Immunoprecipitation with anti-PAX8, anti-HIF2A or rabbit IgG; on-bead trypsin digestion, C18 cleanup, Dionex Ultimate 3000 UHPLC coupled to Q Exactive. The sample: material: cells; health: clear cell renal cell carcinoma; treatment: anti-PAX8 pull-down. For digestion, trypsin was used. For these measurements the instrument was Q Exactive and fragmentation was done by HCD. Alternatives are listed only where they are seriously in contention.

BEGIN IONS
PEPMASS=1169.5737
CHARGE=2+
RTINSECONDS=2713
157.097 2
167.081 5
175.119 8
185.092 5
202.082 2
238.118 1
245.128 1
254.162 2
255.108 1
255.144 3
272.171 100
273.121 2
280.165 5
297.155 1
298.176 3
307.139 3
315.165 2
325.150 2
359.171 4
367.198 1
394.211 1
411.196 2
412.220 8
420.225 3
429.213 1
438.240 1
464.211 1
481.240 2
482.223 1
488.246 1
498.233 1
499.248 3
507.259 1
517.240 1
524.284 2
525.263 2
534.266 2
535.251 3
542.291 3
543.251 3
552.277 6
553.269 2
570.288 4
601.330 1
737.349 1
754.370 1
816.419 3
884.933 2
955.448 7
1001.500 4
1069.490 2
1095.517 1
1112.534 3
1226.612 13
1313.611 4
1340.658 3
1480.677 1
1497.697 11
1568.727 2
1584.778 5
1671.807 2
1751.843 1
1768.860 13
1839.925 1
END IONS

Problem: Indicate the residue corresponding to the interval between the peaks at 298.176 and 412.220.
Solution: The separation is 114.044, consistent with asparagine (N) at residue mass 114.043.

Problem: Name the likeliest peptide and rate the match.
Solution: PSLNSAPSPFNPQGQSQITDPR
Confidence: 99%

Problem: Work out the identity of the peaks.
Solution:
m/z 157.10: a2
m/z 167.08: b2-H2O
m/z 175.12: y1
m/z 185.09: b2
m/z 202.08: int. NS
m/z 245.13: int. PF
m/z 254.16: y2-H2O
m/z 255.11: int. NSA-H2O
m/z 255.14: y2-NH3
m/z 272.17: y2
m/z 273.12: int. NSA
m/z 280.17: b3-H2O
m/z 297.16: int. SLN-H2O
m/z 298.18: b3
m/z 315.17: int. SLN
m/z 359.17: int. PFN
m/z 394.21: b4-H2O
m/z 411.20: int. PQGQ
m/z 412.22: b4
m/z 429.21: int. PSPF
m/z 481.24: b5-H2O
m/z 482.22: b5-NH3
m/z 488.25: y4
m/z 498.23: int. PQGQS
m/z 499.25: b5
m/z 542.29: a6
m/z 552.28: b6-H2O
m/z 570.29: b6
m/z 601.33: y5
m/z 737.35: b8-NH3
m/z 754.37: b8
m/z 816.42: y7
m/z 884.93: y16 2+
m/z 955.45: y18-NH3 2+
m/z 1001.50: y9
m/z 1095.52: b11-NH3
m/z 1112.53: b11
m/z 1226.61: y11
m/z 1340.66: y12
m/z 1584.78: y14
m/z 1671.81: y15
m/z 1751.84: y16-NH3
m/z 1768.86: y16

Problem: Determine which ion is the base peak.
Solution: The peak at m/z 272.171 is the ion y2, which here means the last 2 residues (PR), charge 1+.